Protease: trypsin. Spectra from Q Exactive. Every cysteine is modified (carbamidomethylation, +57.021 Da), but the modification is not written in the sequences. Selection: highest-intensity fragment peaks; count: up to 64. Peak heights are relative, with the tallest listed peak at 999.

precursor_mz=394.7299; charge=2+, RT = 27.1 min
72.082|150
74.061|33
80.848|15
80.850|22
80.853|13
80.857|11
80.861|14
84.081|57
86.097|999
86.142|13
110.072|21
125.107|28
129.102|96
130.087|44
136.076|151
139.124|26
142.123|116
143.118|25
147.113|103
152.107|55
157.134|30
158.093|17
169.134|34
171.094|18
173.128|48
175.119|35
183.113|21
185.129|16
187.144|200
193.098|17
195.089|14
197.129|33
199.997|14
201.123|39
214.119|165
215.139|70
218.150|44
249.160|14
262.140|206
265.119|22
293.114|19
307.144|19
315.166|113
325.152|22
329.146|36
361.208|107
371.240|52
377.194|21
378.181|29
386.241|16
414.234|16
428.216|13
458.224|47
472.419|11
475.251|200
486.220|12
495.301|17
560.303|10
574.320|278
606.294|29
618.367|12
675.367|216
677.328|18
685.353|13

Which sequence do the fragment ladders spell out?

Precursor (2+) at m/z 394.7299: neutral mass 787.445 Da.

y ladder, starting at 19.018 for water plus a proton, read from the C-terminus:
y1 147.113: +128.095 = K
y2 262.140: +115.027 = D
y3 361.208: +99.068 = V
y4 475.251: +114.043 = N
y5 574.320: +99.069 = V
y6 675.367: +101.047 = T
Last y ion to MH+: 113.09 = L/I

The matched peptide reads LTVNVDK and has a calculated mass of 787.444 Da. The steps do not tell L from I, so the letters chosen there are not shown by the ladders.

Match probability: 99%
Peak annotations:
72.08: imm V
74.06: imm T
84.08: imm K-NH3
86.10: imm L/I
129.10: y1-H2O
130.09: y1-NH3
147.11: y1
173.13: internal TV-CO
183.11: internal TV-H2O
187.14: a2
197.13: b2-H2O
201.12: internal TV
214.12: internal VN
215.14: b2
262.14: y2
315.17: internal TVN
329.15: internal NVD
361.21: y3
414.23: internal TVNV
428.22: internal VNVD
458.22: y4-NH3
475.25: y4
574.32: y5
675.37: y6